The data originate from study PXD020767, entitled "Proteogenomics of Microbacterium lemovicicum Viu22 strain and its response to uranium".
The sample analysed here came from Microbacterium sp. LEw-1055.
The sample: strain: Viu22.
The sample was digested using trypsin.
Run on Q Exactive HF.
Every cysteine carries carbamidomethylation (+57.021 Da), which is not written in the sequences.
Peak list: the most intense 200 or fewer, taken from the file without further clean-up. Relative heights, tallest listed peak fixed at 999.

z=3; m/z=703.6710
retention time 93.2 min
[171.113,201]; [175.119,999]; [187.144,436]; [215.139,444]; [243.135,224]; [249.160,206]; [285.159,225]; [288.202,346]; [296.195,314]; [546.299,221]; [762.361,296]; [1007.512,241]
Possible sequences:
1) AVNALEEDYTQLTDEELR [strong, 90%]
PTMs: none | Formula: C89H141N23O36 | Intensity explained: 82% | Bond coverage: 6 of 17 | Neutral mass: 2107.991 Da | Order not shown by the fragments: A1-V2, A4-L12, T13-D14
Ion assignments:
171.113 → b2
175.119 → y1
187.144 → LT-CO internal
215.139 → LT internal
243.135 → LE internal
285.159 → b3
288.202 → y2
546.299 → y4
762.361 → y6